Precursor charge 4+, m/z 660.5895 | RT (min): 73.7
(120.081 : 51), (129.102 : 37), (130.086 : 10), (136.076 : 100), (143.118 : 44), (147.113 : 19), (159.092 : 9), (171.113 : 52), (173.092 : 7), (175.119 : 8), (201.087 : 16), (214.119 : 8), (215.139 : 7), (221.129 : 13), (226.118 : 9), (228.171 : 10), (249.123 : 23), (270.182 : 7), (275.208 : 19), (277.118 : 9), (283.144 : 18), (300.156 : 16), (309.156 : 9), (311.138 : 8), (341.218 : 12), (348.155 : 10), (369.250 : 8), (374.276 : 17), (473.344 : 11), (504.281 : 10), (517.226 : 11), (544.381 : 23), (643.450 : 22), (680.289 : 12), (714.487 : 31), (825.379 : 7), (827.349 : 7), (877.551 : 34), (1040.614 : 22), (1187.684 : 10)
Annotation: y1 +K = 147.113 | y2 +K = 275.208 | y3 +V = 374.276 | y4 +V = 473.344 | y5 +A = 544.381 | y6 +V = 643.450 | y7 +A = 714.487 | y8 +Y = 877.551 | y9 +Y = 1040.614 | y10 +F = 1187.684 | b2 +VA = 171.113 | b3 +E = 300.156 | y1-H2O = 129.102 | y1-NH3 = 130.086 | a2 = 143.118 | internal-AE-CO = 173.092 | internal-AE = 201.087 | internal-TF-CO = 221.129 | internal-PQ = 226.118 | internal-VK = 228.171 | internal-TF = 249.123 | internal-VAV = 270.182 | internal-EF = 277.118 | internal-FY-CO = 283.144 | internal-FY = 311.138 | internal-AVAV = 341.218 | internal-AEF = 348.155 | internal-VAVV = 369.250 | imm F = 120.081 | imm Y = 136.076
Match: VAEFYGSKEDPQTFYYAVAVVKK (confident, 99%)
Modified residues: none; Elemental formula: C125H183N27O36; Error: -1.1 ppm; Matched intensity: 88%; Backbone bonds with an ion: 12 of 22; From protein: Serotransferrin (TF, P02787); Location: 100-122; Species: Homo sapiens; Order taken from the database: V1-A2, F4-T13

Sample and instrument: Species: Homo sapiens. Conditions of this sample: clinical group: histologically normal; time: fetal; material: liver; extract: basic reversed-phase peptide fractionation; method: basic reversed-phase fractionation, LTQ Orbitrap Elite; fraction: 16. Fragmentation: HCD.